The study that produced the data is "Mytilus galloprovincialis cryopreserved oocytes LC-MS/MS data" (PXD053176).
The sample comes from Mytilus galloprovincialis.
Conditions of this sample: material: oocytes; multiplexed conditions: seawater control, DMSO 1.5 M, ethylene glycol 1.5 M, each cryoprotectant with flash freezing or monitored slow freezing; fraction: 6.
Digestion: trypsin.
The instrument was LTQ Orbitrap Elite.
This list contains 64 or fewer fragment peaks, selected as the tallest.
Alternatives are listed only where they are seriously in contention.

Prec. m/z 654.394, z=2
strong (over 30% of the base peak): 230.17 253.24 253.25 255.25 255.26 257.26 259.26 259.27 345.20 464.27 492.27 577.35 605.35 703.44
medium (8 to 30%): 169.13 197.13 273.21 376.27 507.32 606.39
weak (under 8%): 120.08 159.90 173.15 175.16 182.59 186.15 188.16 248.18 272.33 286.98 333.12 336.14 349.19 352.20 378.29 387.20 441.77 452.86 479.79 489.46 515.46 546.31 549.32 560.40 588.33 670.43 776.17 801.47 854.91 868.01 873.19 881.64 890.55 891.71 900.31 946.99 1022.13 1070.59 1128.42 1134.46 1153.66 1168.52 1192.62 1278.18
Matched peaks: 376.27: y1, 507.32: y2, 606.39: y3, 703.44: y4, 345.20: b1, 492.27: b2, 605.35: b3, 801.47: b5, 464.27: a2, 577.35: a3, 120.08: immonium F, 230.17: cleaved tag
Suggested sequence: [+229.1629]-DFLPVMK[+229.1629] [98%]
Modifications: a TMT 6/10/11-plex tag on the N-terminus and a TMT 6/10/11-plex tag on K7
Formula: C56[13C]8H104N10[15N]2O14S
Calculated mass: 1306.7725 Da
Share of listed intensity explained: 43%
Bond coverage: 6 of 6
From protein: Mediator of RNA polymerase II transcription subunit 23 (MGAL_10B022324, A0A8B6DAF5)
Organism: Mytilus galloprovincialis